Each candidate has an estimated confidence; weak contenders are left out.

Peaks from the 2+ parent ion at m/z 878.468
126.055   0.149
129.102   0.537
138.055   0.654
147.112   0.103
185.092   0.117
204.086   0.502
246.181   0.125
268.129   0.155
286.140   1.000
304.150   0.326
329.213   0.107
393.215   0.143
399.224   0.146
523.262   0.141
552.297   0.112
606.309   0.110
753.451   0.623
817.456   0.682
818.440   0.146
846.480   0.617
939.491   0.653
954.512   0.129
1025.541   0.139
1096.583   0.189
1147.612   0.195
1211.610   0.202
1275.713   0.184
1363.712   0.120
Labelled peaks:
mz,ion
147.112,y1 +K
246.181,y2 +V
393.215,y3 +M[+15.9949]
817.456,y7
954.512,y8 +H
1025.541,y9 +A
1096.583,y10 +A
1211.610,y11 +D
606.309,y11 2+
304.150,b3 +TTT
939.491,b9
1363.712,b13
129.102,y1-H2O
753.451,y7-CH4SO
1147.612,y11-CH4SO
1275.713,y12-CH4SO
185.092,b2-H2O
286.140,b3-H2O
399.224,b4-H2O
Top hit: TTTIKDAAHPVEVM[+15.9949]VK - 0.99
Explained intensity: 69% | Bond coverage: 9 of 15

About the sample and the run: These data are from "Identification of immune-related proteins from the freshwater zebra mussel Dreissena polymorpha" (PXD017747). In terms of species, the sample is from Dreissena polymorpha. The proteins had been digested by trypsin. Source instrument: Q Exactive HF.